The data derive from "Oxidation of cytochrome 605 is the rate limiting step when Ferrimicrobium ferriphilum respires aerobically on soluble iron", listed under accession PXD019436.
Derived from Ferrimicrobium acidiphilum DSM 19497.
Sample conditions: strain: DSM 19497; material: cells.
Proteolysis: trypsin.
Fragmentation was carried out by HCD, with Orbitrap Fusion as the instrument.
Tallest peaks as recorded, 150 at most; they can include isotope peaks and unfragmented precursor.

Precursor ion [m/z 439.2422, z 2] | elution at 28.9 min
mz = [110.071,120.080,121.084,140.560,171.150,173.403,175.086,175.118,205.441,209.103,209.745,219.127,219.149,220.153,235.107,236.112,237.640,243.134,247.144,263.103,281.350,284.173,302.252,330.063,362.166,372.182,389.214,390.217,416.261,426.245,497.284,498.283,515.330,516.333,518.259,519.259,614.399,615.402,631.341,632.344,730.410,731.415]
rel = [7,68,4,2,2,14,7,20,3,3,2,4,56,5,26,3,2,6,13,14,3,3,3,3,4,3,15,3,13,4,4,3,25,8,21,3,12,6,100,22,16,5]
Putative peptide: FVLEVDR [0.99]
Monoisotopic mass: 876.4705 Da; Cleavages seen: 5 of 6; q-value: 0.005; Protein match: LarA-like N-terminal domain-containing protein (FEAC_14380, A0A0D8FUL5); Position in protein: 6-12; Species: Ferrimicrobium acidiphilum; Specificity: one end was not made by the enzyme
Fragment annotation: [(120.08, "F immonium"), (121.08, "F immonium 13C"), (175.12, "y1"), (219.15, "a2"), (220.15, "a2 13C"), (243.13, "internal LE"), (247.14, "b2"), (389.21, "y3"), (390.22, "y3 13C"), (518.26, "y4"), (519.26, "y4 13C"), (631.34, "y5"), (632.34, "y5 13C"), (730.41, "y6"), (731.42, "y6 13C")]